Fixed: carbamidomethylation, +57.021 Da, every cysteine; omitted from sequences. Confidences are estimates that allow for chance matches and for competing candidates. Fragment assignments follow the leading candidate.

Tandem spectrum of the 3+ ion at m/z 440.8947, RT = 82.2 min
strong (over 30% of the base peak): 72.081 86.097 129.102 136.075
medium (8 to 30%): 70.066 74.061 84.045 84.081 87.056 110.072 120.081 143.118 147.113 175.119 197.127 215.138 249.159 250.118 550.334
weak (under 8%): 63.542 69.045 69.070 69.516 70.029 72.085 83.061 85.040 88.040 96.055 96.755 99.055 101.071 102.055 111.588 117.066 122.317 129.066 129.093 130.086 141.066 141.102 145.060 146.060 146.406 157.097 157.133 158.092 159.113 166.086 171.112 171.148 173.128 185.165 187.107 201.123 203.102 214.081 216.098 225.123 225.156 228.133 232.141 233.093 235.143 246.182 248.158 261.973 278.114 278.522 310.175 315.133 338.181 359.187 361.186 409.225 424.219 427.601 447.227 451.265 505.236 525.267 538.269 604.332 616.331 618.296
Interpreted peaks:
y(1)	147.11
y(1) 2+	74.06
y(2)	310.18
y(3)	447.23
y(5)	618.30
y(6) 2+	359.19
b(2)	278.11
b(5)	505.24
y(1)-H2O	129.10
y(1)-NH3	130.09
a(1)	87.06
a(2)	250.12
internal-VAG	228.13
V immonium	72.08
K-NH3 immonium	84.08
H immonium	110.07
Y immonium	136.08
Peptide: NYVAGVVNGHYK (fairly high, 95%)
Calculated mass: 1319.6622 Da; Mass error: +0.0 ppm; Share of listed intensity explained: 43%; Backbone bonds with an ion: 7 of 11; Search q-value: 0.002; Source protein: Lipoxygenase domain-containing protein (TRIADDRAFT_63720, B3RR87); Order not fixed by the main ion series: N1-Y2, V3-G5, N8-G9

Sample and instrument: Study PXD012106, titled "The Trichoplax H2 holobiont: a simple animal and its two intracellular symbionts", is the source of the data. Derived from Trichoplax sp. H2. Experimental condition: material: whole animals. The enzyme used for digestion was trypsin. Instrument and fragmentation method: Q Exactive, HCD.